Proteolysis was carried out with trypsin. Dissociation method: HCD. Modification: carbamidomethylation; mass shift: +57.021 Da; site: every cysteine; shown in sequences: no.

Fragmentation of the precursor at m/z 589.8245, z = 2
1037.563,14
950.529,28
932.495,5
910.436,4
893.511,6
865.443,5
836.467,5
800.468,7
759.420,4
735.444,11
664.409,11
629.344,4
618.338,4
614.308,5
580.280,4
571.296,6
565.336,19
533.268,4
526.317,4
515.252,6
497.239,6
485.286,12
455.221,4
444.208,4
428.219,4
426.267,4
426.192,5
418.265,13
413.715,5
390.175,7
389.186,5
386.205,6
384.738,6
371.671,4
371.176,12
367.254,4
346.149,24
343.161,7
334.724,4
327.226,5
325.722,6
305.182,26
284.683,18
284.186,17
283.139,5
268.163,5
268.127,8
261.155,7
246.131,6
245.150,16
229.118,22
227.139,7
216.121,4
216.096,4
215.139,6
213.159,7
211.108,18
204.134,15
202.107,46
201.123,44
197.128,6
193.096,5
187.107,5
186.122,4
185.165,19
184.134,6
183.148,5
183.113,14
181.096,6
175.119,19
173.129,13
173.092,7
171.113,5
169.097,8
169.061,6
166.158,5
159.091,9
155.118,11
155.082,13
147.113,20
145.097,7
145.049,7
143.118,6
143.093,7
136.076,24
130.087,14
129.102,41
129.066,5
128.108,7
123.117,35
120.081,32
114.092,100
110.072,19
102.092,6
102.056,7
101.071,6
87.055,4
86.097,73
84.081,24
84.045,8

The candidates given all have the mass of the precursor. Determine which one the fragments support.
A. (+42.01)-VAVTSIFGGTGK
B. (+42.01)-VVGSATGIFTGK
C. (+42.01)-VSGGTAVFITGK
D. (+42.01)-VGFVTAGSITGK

The peptide is (+42.01)-VSGGTAVFITGK (C).

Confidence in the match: 90%
Fragment matches: 84.08 = K-NH3 immonium, 86.10 = L/I immonium, 114.09 = a1, 120.08 = F immonium, 129.10 = y1-H2O, 130.09 = y1-NH3, 143.12 = internal AV-CO, 145.10 = internal TA-CO, 147.11 = y1, 155.08 = internal TA-H2O, 171.11 = internal AV, 173.09 = internal TA, 186.12 = y2-H2O, 187.11 = y2-NH3, 197.13 = internal IT-H2O, 201.12 = a2, 204.13 = y2, 211.11 = b2-H2O, 215.14 = internal IT, 216.10 = internal GGT, 229.12 = b2, 268.13 = b3-H2O, 305.18 = y3, 343.16 = b4, 418.27 = y4, 444.21 = b5, 497.24 = b6-H2O, 515.25 = b6, 565.34 = y5, 614.31 = b7, 664.41 = y6, 735.44 = y7, 893.51 = y9, 950.53 = y10, 1037.56 = y11